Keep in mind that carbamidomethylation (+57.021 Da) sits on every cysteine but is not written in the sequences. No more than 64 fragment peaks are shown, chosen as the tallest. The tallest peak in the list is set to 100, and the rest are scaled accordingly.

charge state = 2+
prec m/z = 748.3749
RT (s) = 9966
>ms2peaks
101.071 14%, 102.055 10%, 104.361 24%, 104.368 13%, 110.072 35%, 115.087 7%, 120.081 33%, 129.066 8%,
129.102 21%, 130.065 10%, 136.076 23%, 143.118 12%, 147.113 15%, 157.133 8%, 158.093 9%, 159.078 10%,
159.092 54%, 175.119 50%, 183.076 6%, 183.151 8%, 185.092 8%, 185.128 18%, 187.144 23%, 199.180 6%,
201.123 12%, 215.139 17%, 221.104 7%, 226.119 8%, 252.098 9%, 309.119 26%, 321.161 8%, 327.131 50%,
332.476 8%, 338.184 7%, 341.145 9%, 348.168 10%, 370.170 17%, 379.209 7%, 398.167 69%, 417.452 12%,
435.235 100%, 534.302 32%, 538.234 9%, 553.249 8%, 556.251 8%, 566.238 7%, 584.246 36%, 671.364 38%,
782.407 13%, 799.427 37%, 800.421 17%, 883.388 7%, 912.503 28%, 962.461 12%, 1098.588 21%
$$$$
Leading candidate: [Gln->pyro-Glu]-QASGAWLQHVPYR (almost certain)
Error: -1.0 ppm
Share of listed intensity explained: 68%
Cleavages seen: 10 of 12
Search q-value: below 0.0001
Species: Bordetella bronchiseptica
Measured neutral mass: 1494.735 Da
Fragment assignments:
- 175.119: y1
- 338.184: y2
- 435.235: y3
- 534.302: y4
- 671.364: y5
- 799.427: y6
- 912.503: y7
- 1098.588: y8
- 183.076: b2
- 327.131: b4
- 398.167: b5
- 584.246: b6
- 962.461: b9
- 158.093: y1-NH3
- 321.161: y2-NH3
- 782.407: y6-NH3
- 252.098: b3-H2O
- 309.119: b4-H2O
- 566.238: b6-H2O
- 370.170: a5
- 556.251: a6
- 129.066: internal GA
- 159.078: internal AS
- 379.209: internal LQH
- 101.071: immonium Q
- 110.072: immonium H
- 136.076: immonium Y
- 159.092: immonium W

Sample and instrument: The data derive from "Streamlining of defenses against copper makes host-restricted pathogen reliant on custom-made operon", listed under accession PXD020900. Species: Bordetella bronchiseptica. Experimental condition: material: cells; medium: Stainer-Scholte medium. enzyme=trypsin. Run on Q Exactive.